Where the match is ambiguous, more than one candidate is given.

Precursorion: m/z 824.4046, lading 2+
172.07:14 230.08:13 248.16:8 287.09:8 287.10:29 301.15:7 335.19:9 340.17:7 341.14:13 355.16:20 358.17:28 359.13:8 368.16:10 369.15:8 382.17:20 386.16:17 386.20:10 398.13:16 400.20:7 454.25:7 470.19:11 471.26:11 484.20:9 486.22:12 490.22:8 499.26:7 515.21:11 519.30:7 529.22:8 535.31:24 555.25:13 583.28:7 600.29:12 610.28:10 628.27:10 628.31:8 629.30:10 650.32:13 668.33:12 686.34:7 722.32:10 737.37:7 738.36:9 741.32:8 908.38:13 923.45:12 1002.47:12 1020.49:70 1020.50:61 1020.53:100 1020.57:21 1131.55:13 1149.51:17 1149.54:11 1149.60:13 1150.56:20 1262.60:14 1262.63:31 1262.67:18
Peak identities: 248.16 y2; 335.19 y3; 535.31 y5; 737.37 y7; 1020.53 y10; 1262.63 y12; 172.07 b3; 287.10 b4; 386.16 b5; 499.26 b6; 1131.55 y11-H2O; 368.16 b5-H2O; 610.28 b7-H2O; 471.26 a6; 486.22 int. PVSSD
Putative IDs:
#1 GGGDVLEPVSSDSLSTK 99%
Chemical formula: C68H114N18O29; Monoisotopic mass: 1646.7999 Da; Precursor error: -3.2 ppm; Protein: WD repeat-containing protein 44 (WDR44, Q5JSH3); Protein's organism: Homo sapiens; Neutral mass: 1646.795 Da; Stretches of unproven order: P8-S10, S11-D12, S13-L14, T16-K17

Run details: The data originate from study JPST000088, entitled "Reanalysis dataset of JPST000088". Species sampled: Homo sapiens. Protein digestion was performed with trypsin. Data acquired on TripleTOF 5600.